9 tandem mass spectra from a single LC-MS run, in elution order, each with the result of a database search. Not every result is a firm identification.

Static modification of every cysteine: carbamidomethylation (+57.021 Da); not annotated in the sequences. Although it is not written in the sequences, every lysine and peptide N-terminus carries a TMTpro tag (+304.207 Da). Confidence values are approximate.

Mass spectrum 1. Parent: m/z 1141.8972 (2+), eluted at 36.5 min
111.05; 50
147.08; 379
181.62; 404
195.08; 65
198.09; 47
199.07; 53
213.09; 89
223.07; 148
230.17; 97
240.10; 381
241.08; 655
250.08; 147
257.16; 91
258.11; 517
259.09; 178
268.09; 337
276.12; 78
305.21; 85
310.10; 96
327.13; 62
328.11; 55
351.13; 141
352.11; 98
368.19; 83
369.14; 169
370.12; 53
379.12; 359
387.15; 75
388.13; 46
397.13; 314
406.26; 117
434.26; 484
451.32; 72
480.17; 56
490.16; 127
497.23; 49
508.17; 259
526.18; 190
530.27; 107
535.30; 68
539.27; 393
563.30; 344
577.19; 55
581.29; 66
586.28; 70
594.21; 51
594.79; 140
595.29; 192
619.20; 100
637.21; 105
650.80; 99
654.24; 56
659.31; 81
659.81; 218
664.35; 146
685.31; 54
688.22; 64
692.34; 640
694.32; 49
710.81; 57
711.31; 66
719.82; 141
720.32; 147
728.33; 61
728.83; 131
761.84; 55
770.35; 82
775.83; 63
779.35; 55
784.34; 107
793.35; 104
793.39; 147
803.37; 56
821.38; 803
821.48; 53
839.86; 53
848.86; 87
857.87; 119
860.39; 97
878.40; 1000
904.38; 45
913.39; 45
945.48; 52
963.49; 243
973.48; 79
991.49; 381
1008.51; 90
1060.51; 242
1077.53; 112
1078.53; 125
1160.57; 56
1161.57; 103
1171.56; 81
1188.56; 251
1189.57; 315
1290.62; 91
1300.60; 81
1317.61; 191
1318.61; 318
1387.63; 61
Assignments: 878.40: b5; 821.38: b4; 692.34: b3; 258.11: y2-H2O; 434.26: b1; 991.49: b6; 147.08: y1; 563.30: b2; 1189.57: b8-H3PO4 isotope; 1188.56: b8-H3PO4; 963.49: a6; 1060.51: b7-H3PO4; 1317.61: b9-H3PO4; 259.09: y2-NH3; 793.39: a4; 664.35: a3; 406.26: a1; 860.39: b5-H2O; 305.21: whole tag; 973.48: b6-H2O; 276.12: y2; 387.15: y3-H2O; 535.30: a2; 803.37: b4-H2O; 388.13: y3-NH3
Putative IDs: {"EEEEGIS(+79.97)QES(+79.97)S(+79.97)EEEQ": 0.95}
Molecular formula: C75[13C]7H131N18[15N]2O49P3
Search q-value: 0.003

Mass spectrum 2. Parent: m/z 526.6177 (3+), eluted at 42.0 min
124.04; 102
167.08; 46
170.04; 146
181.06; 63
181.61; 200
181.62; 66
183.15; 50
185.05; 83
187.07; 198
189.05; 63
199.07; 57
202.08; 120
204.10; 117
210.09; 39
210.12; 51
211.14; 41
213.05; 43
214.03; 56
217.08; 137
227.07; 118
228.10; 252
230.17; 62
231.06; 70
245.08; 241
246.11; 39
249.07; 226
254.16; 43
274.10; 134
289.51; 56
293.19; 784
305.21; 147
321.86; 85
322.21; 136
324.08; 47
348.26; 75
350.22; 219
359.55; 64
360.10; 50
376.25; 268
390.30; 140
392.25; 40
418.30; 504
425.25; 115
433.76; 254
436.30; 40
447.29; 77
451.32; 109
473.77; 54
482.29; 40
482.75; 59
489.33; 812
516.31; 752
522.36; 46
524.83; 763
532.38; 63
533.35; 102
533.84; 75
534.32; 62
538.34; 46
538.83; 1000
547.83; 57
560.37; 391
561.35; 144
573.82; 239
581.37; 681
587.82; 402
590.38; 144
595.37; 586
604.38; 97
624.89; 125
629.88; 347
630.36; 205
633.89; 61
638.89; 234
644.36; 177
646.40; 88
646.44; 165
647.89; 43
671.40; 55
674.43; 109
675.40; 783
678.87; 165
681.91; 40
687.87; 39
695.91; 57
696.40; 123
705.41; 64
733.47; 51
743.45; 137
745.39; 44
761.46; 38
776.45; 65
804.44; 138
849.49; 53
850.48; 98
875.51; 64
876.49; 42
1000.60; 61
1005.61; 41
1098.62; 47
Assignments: 538.83: b8-H3PO4^2+; 516.31: b3-H3PO4; 595.37: b9-H3PO4^2+; 587.82: b8^2+; 376.25: b1; 433.76: b6-H3PO4^2+; 638.89: b10-H3PO4^2+; 187.07: y2-NH3; 644.36: b9^2+; 678.87: b10-H2O^2+; 305.21: whole tag; 561.35: int(PPRPL); 274.10: y3-NH3; 204.10: y2; 425.25: y8-H2O^2+; 674.43: int(PPRPLL); 850.48: y8-NH3; 447.29: b2; 348.26: a1; 482.75: b6^2+; 695.91: b11-H3PO4^2+; 473.77: y9-H2O^2+; 849.49: y8-H2O; 482.29: b7-H3PO4^2+; 687.87: b10^2+
Putative IDs: {"AAS(+79.97)PPRPLLSNA": 0.99}
Molecular formula: C60[13C]7H114N17[15N]2O22P

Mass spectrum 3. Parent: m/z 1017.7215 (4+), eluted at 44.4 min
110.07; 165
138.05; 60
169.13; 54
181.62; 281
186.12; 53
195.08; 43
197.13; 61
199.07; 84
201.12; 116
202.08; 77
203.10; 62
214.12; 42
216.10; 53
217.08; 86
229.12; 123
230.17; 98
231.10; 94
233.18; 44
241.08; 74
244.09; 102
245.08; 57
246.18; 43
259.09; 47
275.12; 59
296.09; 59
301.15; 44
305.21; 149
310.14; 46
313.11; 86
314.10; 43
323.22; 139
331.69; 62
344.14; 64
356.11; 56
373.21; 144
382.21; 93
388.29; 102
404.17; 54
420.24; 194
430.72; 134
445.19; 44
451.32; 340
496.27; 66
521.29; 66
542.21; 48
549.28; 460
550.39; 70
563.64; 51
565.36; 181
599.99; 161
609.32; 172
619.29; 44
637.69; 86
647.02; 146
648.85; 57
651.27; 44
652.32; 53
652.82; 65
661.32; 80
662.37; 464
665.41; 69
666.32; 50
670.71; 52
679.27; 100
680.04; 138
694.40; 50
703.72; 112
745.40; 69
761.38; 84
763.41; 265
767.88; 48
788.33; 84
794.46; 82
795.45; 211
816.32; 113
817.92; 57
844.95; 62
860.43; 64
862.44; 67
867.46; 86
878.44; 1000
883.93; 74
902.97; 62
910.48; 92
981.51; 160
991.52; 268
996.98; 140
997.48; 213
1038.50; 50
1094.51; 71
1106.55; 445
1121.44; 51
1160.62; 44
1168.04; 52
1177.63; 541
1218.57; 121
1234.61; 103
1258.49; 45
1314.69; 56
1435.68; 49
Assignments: 878.44: b5; 1177.63: y8; 662.37: b3; 549.28: b2; 1106.55: b7; 451.32: y1; 991.52: b6; 763.41: b4; 997.48: y15^2+ isotope; 795.45: y4; 420.24: b1; 565.36: y2; 110.07: immonium H; 981.51: y6; 305.21: whole tag; 996.98: y15^2+; 229.12: int(DL); 201.12: int(VT); 1234.61: b8; 244.09: int(DQ); 679.27: int(PEGEEH); 231.10: int(TE); 910.48: y5; 217.08: int(TD); 199.07: int(TD-H2O); 202.08: int(SN); 241.08: int(EE-H2O); 883.93: y13^2+; 745.40: b4-H2O; 521.29: a2; 344.14: int(DLD); 860.43: b5-H2O; 203.10: int(TE-CO); 197.13: int(PV); 275.12: int(HH); 648.85: y9-H2O^2+; 1314.69: y9; 404.17: int(EHH); 169.13: int(PV-CO); 216.10: int(QS); 186.12: int(NV-CO); 1038.50: y16-H3PO4^2+; 694.40: y3; 1435.68: b10; 542.21: int(PEGEE); 259.09: int(EE); 1160.62: y8-NH3; 301.15: int(SNV); 445.19: int(TDLD); 214.12: int(NV)
Putative IDs: {"DELTDLDQSNVTEET(+79.97)PEGEEHHPVADTENK via the M+1 peak": 0.95, "DELTDLDQSNVT(+79.97)EETPEGEEHHPVADTENK via the M+1 peak": 0.05}
Localization is not certain.
Molecular formula: C154[13C]14H263N40[15N]4O70P

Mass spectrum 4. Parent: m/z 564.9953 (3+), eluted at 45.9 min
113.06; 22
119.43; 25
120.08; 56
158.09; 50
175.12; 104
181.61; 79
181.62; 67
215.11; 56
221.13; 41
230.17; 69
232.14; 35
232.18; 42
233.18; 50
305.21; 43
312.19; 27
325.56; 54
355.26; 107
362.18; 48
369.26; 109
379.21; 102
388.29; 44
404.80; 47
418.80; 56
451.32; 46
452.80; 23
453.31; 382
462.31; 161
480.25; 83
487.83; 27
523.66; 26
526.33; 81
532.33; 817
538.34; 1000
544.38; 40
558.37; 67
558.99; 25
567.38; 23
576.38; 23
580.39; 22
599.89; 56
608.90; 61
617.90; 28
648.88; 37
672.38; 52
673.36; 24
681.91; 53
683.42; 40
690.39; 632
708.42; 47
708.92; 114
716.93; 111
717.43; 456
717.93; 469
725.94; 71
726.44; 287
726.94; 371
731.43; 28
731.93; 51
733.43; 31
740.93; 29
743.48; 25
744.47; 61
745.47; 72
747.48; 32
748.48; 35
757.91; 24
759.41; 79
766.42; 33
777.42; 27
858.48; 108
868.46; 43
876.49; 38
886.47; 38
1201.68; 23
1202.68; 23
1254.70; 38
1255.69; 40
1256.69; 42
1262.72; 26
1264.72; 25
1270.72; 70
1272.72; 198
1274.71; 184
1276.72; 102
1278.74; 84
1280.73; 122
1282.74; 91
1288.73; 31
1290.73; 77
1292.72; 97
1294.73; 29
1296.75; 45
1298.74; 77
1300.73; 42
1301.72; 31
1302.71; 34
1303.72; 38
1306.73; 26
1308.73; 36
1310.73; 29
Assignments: 532.33: p-H3PO4^3+; 690.39: y6; 453.31: b3-H3PO4^2+; 369.26: b1^2+; 858.48: y8-H3PO4; 175.12: y1; 379.21: y3; 480.25: y4; 759.41: y7-H3PO4; 558.37: b5-H3PO4^2+; 608.90: b6-H3PO4^2+; 120.08: immonium F; 418.80: b2^2+; 215.11: y2-NH3; 672.38: y6-H2O; 158.09: y1-NH3; 362.18: y3-NH3; 1296.75: b6-H2O; 305.21: whole tag; 648.88: b6-H2O^2+; 232.14: y2; 312.19: int(PLT); 558.99: p-H2O^3+; 673.36: y6-NH3
Putative IDs: {"KVS(+79.97)PLTFGR": 0.99}
Molecular formula: C62[13C]14H128N15[15N]4O21P
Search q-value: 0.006

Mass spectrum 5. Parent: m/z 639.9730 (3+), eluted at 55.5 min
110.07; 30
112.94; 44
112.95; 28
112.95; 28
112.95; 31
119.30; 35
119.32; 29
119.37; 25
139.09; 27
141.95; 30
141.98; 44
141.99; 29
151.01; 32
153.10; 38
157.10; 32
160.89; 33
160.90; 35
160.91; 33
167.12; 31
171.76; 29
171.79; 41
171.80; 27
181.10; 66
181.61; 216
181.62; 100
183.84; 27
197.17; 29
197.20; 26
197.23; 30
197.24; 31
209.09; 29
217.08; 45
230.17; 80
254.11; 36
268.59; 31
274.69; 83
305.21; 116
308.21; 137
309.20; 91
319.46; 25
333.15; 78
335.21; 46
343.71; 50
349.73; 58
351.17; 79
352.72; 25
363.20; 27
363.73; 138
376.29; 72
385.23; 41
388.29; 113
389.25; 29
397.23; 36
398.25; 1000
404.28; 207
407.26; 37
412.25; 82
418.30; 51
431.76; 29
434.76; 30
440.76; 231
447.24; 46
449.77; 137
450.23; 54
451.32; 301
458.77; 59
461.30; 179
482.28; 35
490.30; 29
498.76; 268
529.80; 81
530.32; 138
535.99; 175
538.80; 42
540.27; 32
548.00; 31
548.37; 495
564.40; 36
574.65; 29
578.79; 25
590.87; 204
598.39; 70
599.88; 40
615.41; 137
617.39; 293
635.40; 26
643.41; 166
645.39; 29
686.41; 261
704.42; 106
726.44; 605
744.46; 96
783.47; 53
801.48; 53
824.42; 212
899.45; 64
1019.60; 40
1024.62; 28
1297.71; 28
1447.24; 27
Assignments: 548.37: y2; 451.32: y1; 617.39: y3-H3PO4; 498.76: y6^2+; 824.42: b5-H3PO4; 404.28: b1; 461.30: b2; 643.41: b4-H3PO4; 530.32: b3-H3PO4; 449.77: y6-H3PO4^2+; 305.21: whole tag; 704.42: y4-H3PO4; 309.20: y3-H3PO4^2+; 274.69: y2^2+; 376.29: a1; 899.45: y5; 450.23: y5^2+; 801.48: y5-H3PO4; 540.27: y7-H3PO4^2+; 352.72: y4-H3PO4^2+
Putative IDs: {"VGS(+79.97)LT(+79.97)PPSS(+79.97)PK": 0.95, "VGS(+79.97)LT(+79.97)PPS(+79.97)SPK": 0.05}
Localization is not certain.
Molecular formula: C63[13C]14H133N14[15N]4O31P3

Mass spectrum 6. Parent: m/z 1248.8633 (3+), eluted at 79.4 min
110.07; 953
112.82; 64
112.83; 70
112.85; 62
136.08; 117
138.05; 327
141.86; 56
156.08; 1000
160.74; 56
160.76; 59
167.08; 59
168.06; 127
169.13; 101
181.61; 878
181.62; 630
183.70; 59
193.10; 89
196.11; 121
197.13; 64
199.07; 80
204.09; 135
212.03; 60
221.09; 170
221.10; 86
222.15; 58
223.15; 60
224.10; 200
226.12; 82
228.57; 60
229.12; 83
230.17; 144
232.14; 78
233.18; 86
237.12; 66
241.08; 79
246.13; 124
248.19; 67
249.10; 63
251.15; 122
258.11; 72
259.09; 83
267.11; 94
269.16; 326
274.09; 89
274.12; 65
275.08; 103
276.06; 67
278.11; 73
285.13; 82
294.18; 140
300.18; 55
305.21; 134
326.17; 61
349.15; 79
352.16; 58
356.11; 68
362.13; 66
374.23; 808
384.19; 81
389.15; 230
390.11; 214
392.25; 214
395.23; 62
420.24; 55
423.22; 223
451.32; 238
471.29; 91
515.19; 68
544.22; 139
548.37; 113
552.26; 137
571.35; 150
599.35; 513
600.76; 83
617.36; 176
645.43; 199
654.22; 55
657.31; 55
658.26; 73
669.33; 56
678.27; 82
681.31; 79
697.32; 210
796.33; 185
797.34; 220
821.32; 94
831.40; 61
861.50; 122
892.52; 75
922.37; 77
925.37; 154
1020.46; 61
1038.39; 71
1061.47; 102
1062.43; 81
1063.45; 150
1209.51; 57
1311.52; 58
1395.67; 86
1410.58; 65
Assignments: 156.08: y1; 110.07: immonium H; 599.35: b3-H3PO4; 269.16: y2; 389.15: int(CLD); 423.22: int(PPVE); 390.11: int(NCD); 697.32: b3; 294.18: int(PPV); 544.22: y4; 552.26: int(PPVEE); 305.21: whole tag; 251.15: y2-H2O; 136.08: immonium Y; 821.32: y6; 471.29: b2-H3PO4; 1062.43: y17^2+; 384.19: y3; 681.31: int(PPVEEE); 922.37: y7; 892.52: b6-H3PO4; 658.26: y5; 515.19: int(HFDD); 326.17: int(PVE); 1209.51: b18-NH3^2+; 669.33: a3
Putative IDs: {"S(+79.97)PQPPVEEEDEHFDDTVVCLDTYNCDLH": 0.90}
Molecular formula: C150[13C]7H232N37[15N]2O61PS2
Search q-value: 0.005

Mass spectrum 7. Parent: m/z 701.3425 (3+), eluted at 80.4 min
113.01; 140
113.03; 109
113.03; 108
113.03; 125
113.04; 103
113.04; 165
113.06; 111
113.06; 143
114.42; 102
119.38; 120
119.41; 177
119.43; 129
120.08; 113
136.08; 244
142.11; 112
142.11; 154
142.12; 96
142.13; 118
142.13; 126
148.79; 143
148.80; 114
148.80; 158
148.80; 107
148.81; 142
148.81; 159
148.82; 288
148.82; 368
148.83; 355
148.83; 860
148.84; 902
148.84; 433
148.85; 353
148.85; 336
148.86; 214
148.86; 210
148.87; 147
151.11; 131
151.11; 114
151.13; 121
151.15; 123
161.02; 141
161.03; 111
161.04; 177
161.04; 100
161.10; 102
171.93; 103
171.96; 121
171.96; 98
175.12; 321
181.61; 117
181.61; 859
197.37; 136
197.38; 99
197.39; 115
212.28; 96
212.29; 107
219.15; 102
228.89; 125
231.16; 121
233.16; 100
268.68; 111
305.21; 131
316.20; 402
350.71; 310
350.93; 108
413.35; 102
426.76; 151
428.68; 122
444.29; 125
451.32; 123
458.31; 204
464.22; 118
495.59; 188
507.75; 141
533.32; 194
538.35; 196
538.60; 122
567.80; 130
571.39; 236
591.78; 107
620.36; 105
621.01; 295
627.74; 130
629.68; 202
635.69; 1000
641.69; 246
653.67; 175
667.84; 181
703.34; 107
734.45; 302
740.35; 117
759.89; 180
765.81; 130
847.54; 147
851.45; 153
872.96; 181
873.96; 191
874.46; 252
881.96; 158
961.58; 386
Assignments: 316.20: b3-H3PO4^2+; 961.58: y8; 175.12: y1; 734.45: y6; 136.08: immonium Y; 571.39: y5; 458.31: y4; 847.54: y7; 305.21: whole tag; 765.81: b9^2+; 627.74: b7^2+; 231.16: b1^2+; 464.22: b5-H3PO4^2+
Putative IDs: {"RTS(+79.97)S(+79.97)EDNLYLAVLR via the M+1 peak": 0.70, "RT(+79.97)SS(+79.97)EDNLYLAVLR via the M+1 peak": 0.05}
Localization is not certain.

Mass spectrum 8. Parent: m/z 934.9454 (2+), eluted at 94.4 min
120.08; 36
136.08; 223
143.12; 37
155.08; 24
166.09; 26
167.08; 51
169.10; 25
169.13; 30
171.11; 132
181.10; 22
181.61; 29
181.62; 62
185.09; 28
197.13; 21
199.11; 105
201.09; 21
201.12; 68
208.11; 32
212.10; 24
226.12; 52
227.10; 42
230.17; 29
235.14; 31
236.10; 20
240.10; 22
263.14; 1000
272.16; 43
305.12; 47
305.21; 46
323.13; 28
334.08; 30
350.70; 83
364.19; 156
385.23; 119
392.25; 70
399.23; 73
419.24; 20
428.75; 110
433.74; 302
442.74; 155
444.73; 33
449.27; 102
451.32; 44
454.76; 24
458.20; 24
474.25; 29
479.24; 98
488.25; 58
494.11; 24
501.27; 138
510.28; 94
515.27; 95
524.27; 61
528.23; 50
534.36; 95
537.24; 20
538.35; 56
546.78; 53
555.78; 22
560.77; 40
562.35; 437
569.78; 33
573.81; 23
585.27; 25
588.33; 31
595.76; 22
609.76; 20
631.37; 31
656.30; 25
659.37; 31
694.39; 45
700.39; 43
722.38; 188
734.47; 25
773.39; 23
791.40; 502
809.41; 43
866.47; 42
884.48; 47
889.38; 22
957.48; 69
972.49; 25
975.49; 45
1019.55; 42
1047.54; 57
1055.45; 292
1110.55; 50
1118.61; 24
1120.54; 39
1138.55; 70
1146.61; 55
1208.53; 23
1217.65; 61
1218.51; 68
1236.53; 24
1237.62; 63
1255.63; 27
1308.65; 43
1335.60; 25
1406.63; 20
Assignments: 263.14: y2; 791.40: b5-H3PO4; 562.35: b3; 1055.45: b7-H2O; 136.08: immonium Y; 722.38: b4; 364.19: y3; 171.11: int(GL); 199.11: int(TP); 449.27: b2; 534.36: a3; 1138.55: b8-H3PO4; 392.25: b1; 201.12: int(VT); 1218.51: b8-H2O; 1237.62: b9-H3PO4; 167.08: int(PS-H2O); 305.21: whole tag; 975.49: b7-H3PO4; 694.39: a4; 272.16: int(AVT); 1308.65: b10-H3PO4; 143.12: int(GL-CO); 120.08: immonium F; 185.09: int(PS); 166.09: y1; 1335.60: b9; 1236.53: b8; 1208.53: a8; 181.10: int(TP-H2O); 889.38: b5; 1406.63: b10
Putative IDs: {"SGLCS(+79.97)PSYVAVTPF": 0.99}
Molecular formula: C75[13C]7H127N16[15N]2O27PS

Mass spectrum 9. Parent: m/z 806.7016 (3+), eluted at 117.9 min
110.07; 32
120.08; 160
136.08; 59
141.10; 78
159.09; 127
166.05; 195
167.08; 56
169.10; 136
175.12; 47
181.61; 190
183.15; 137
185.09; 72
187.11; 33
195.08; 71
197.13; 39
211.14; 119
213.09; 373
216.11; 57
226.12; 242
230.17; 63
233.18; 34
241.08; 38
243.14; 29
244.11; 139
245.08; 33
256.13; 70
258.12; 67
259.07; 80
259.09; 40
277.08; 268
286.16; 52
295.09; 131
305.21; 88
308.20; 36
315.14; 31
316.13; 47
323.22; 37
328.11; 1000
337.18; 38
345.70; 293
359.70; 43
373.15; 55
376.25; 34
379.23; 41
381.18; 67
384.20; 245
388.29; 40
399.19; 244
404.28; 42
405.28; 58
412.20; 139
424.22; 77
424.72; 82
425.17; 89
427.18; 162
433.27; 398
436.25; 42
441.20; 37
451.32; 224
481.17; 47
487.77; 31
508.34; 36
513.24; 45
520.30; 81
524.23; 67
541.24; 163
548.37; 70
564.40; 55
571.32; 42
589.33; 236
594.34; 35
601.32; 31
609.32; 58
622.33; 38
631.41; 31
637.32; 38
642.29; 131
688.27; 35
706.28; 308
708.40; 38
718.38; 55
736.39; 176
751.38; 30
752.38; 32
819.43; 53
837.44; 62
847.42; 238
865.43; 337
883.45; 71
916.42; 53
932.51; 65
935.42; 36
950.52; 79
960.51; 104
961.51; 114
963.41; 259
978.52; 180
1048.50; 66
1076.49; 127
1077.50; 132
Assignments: 328.11: int(PDD); 433.27: b1; 865.43: b5-H3PO4; 706.28: y6; 277.08: y2-H2O; 963.41: b5; 226.12: int(PAG); 589.33: b3-H3PO4; 166.05: y1; 978.52: b6-H3PO4; 736.39: b4-H3PO4; 541.24: int(PAGWE); 427.18: int(PDDV); 120.08: immonium F; 412.20: int(PAGW); 1077.50: b6 isotope; 295.09: y2; 642.29: y6-CH4SO; 159.09: immonium W; 1076.49: b6; 305.21: whole tag; 520.30: b2; 524.23: int(PDDVP); 1048.50: a6; 405.28: a1; 373.15: int(GWE); 916.42: y8; 481.17: y3; 436.25: int(PLPAG); 379.23: int(PLPA); 622.33: int(PLPAGW); 637.32: int(PDDVPL); 441.20: int(IPDD); 935.42: a5; 308.20: int(PLP); 688.27: y6-H2O; 315.14: int(AGW)
Putative IDs: {"QSS(+79.97)FEIPDDVPLPAGWEM(+15.99)": 0.98}
Molecular formula: C99[13C]7H158N21[15N]2O37PS
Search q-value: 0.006

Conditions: Sample organism: Homo sapiens. Sample details: strain: RPE1; material: cells; tmt mix: wild type and Cdh1 mutant, barasertib and untreated. For digestion, trypsin was used. MS/MS on Orbitrap Eclipse, fragmentation by HCD.